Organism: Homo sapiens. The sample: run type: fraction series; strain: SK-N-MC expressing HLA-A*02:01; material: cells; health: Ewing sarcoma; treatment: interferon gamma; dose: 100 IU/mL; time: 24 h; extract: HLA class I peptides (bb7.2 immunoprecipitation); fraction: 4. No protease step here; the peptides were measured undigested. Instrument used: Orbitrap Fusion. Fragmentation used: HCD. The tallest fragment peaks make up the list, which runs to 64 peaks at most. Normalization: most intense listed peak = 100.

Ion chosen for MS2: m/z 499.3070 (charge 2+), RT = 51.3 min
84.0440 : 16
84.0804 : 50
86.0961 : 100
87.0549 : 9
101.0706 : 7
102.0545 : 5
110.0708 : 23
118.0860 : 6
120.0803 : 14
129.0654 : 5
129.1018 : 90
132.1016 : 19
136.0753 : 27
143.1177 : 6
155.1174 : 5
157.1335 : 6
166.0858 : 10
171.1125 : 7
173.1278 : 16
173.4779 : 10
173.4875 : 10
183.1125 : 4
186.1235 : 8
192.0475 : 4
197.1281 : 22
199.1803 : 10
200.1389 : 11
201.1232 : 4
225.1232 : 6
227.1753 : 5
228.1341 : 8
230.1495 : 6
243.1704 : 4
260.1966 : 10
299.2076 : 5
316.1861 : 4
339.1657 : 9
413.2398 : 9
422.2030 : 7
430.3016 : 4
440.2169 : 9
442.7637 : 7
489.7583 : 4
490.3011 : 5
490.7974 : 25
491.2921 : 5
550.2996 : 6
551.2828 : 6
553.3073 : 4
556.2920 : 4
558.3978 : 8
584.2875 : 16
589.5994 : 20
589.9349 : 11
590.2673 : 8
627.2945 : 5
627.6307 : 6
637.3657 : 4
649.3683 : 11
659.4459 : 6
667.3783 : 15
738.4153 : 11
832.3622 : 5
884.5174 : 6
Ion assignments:
132.1016 y1 +L
260.1966 y2 +K
430.3016 y4 +VA
558.3978 y5 +K
659.4459 y6 +T
225.1232 b2 +(-17.03)-QL
339.1657 b3 +N
440.2169 b4 +T
667.3783 b6 +KV
738.4153 b7 +A
243.1704 y2-NH3
422.2030 b4-H2O
550.2996 b5-H2O
551.2828 b5-NH3
649.3683 b6-H2O
84.0440 a1
197.1281 a2
490.3011 precursor-H2O 2+
490.7974 precursor-NH3 2+
299.2076 int. KVA
84.0804 Imm-K-NH3
86.0961 Imm-L/I
87.0549 Imm-N
101.0706 Imm-Q
Possible identities:
1) (-17.03)-QLNTKVAKL: secure, 99%
Mods: cyclisation to pyroglutamate on the N-terminus
Elemental formula: C45H80N12O13
Monoisotopic mass: 996.5968 Da
Bond coverage: 7 of 8